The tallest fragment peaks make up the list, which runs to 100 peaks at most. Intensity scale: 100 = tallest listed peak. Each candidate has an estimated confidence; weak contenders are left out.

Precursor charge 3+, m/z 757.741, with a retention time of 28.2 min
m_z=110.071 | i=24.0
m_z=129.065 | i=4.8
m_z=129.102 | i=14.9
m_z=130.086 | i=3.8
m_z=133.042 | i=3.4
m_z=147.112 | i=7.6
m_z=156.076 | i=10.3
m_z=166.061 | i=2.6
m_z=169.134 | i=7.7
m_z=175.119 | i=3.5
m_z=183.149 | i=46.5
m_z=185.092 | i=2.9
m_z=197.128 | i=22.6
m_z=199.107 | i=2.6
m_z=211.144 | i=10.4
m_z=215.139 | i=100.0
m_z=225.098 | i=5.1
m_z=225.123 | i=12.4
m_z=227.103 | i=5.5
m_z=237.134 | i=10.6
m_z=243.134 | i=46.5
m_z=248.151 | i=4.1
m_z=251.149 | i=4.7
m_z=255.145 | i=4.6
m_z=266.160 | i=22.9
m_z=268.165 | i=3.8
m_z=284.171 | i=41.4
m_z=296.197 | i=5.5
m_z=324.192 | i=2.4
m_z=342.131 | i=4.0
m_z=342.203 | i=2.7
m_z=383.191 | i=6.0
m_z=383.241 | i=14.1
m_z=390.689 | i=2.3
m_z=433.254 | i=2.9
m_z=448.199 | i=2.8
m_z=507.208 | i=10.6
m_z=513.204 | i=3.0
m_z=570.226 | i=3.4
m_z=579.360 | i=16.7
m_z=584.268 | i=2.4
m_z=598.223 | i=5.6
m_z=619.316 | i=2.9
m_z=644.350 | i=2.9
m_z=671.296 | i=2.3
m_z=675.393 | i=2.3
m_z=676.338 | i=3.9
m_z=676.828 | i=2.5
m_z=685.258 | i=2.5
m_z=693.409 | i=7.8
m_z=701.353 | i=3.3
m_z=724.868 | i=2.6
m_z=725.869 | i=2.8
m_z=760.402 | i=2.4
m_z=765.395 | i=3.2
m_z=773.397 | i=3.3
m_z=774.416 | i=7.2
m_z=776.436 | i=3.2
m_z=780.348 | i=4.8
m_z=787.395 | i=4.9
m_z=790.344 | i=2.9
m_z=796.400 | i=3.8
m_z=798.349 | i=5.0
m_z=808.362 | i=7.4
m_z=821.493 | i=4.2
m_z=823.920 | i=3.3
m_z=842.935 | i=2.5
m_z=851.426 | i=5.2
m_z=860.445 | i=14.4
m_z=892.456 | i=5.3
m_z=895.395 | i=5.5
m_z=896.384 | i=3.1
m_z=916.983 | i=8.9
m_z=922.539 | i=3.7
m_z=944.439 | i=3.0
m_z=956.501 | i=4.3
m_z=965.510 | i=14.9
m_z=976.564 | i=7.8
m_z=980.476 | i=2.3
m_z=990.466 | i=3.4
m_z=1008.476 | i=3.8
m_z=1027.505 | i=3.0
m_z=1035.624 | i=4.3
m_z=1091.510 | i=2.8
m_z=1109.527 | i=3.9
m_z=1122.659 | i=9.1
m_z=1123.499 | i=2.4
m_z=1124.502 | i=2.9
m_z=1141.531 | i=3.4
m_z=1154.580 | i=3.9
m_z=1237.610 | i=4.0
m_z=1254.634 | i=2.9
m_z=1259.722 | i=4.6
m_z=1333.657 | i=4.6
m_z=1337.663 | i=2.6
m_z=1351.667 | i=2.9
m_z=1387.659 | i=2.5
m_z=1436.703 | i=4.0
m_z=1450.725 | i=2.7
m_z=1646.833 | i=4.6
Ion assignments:
147.112,y1
284.171,y2
383.241,y3
579.360,y5
693.409,y6
821.493,y7
922.539,y8
1035.624,y9
1122.659,y10
1259.722,y11
774.416,y14++
860.445,y16++
916.983,y17++
965.510,y18++
243.134,b2
342.203,b3
1450.725,b14
725.869,b14++
129.102,y1-H2O
130.086,y1-NH3
266.160,y2-H2O
851.426,y16-H2O++
956.501,y18-H2O++
225.123,b2-H2O
324.192,b3-H2O
215.139,a2
169.134,int(VP-CO)
183.149,int(PI-CO)
197.128,int(VP)
211.144,int(PI)
225.098,int(SH)
237.134,int(VH)
268.165,int(PIG)
296.197,int(PVV)
383.191,int(PIGD)
433.254,int(PVVH)
584.268,int(PIGDSN)
110.071,Imm-H
Proposed peptides:
  EIVPIGDSNSHSLTKNPVVHK (99%)
PTMs: none; Calculated mass: 2270.2019 Da; Explained intensity: 69%; Stretches of unproven order: E1-I2, G6-D7, S8-S10, P17-V18

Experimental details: Sample details: run type: standard. Fragmented by HCD. The peptides are synthetic standards.